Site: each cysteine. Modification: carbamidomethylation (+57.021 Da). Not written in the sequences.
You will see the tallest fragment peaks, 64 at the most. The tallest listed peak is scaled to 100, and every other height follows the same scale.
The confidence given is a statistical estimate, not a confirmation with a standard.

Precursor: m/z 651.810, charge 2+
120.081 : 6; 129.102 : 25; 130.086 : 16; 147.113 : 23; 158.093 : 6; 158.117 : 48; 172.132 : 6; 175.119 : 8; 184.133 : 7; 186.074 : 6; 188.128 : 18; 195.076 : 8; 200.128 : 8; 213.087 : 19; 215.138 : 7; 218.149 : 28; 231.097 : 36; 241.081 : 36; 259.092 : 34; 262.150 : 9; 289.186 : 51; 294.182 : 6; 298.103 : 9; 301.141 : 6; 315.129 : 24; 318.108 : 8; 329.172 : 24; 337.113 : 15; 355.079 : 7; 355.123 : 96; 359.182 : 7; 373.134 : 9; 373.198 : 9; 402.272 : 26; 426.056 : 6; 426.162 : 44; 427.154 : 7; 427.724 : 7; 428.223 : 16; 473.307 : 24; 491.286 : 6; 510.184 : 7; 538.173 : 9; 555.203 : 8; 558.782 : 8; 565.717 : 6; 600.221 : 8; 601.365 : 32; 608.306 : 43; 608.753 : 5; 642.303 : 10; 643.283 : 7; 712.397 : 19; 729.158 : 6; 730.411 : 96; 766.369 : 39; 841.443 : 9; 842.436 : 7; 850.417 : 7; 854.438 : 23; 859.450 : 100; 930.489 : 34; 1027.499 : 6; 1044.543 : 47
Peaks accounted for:
147.113  y1 +K
218.149  y2 +A
289.186  y3 +A
402.272  y4 +L
473.307  y5 +A
601.365  y6 +Q
730.411  y7 +Q(deam)
859.450  y8 +E
930.489  y9 +A
259.092  b2 +EE
373.134  b3 +N
129.102  y1-18
130.086  y1-17
841.443  y8-18
1027.499  y10-17
241.081  b2-18
355.123  b3-18
426.162  b4-18
555.203  b5-18
231.097  a2
315.129  ENA internal
Leading candidate: EENAEQ(deam)QALAAK (confidence 0.98)
Mods: deamidation on Q6
Molecular formula: C53H87N15O23
Theoretical neutral mass: 1301.6099 Da
Intensity explained: 58%
Bonds covered: 10 of 11
Protein: Structural maintenance of chromosomes protein 3 (SMC3, Q9UQE7)
Organism: Homo sapiens
Residues whose order the peaks leave open: none

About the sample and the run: The origin of the sample is Homo sapiens. Conditions of this sample: run type: fraction series; strain: HEK293; material: cells; fraction: 05. Proteins were subjected to digestion with trypsin. Precursors were fragmented using HCD.